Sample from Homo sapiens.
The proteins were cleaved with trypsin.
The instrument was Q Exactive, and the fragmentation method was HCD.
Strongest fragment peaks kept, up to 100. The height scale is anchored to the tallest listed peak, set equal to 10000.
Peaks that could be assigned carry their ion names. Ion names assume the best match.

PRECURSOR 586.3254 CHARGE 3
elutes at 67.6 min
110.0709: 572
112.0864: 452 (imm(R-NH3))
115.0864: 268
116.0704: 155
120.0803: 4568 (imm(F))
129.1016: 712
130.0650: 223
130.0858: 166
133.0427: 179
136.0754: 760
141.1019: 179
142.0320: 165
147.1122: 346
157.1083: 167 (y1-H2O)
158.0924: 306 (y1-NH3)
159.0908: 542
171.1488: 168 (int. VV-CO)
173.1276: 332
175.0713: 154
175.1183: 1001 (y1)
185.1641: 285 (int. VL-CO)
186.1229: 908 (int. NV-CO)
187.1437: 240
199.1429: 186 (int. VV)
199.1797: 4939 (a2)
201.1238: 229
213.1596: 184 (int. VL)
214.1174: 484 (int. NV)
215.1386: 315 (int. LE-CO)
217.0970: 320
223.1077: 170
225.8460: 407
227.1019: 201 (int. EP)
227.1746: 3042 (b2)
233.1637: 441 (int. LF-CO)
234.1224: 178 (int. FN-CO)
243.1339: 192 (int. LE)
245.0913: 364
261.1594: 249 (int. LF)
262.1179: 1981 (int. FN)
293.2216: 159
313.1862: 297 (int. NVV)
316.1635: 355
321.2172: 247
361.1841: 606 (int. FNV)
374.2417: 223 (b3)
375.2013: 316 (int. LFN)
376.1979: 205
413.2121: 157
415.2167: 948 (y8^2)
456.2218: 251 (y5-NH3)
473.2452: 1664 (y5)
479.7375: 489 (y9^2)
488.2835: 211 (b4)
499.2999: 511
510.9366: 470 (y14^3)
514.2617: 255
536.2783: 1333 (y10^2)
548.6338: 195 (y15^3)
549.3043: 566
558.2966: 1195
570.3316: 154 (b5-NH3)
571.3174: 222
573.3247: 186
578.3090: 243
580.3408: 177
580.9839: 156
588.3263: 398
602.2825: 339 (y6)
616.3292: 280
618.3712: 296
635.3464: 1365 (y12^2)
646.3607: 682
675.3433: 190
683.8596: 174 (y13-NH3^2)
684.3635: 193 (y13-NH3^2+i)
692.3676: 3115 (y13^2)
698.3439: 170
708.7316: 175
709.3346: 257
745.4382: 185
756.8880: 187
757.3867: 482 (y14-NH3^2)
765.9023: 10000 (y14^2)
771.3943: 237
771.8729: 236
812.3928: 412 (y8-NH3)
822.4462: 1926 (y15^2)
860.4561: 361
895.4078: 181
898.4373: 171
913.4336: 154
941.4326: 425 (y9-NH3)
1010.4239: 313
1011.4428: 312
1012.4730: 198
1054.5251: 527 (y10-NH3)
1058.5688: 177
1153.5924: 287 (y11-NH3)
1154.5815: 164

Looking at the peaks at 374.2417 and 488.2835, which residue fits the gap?
The interval measures 114.0418 and matches asparagine (N), residue mass 114.0429.

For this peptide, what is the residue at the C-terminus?
Arginine (R)

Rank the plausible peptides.
ILFNVVLEAREPGSGR
Probability correct: 0.99
Probably co-isolated: RTIQFVDWC(+57.02)PTGFK, 3+, precursor 585.62. Ions: y1 147.1122, b4 499.2999, y5 549.3043, b5 646.3607, y6 709.3346, b6 745.4382, b7 860.4561, y7 895.4078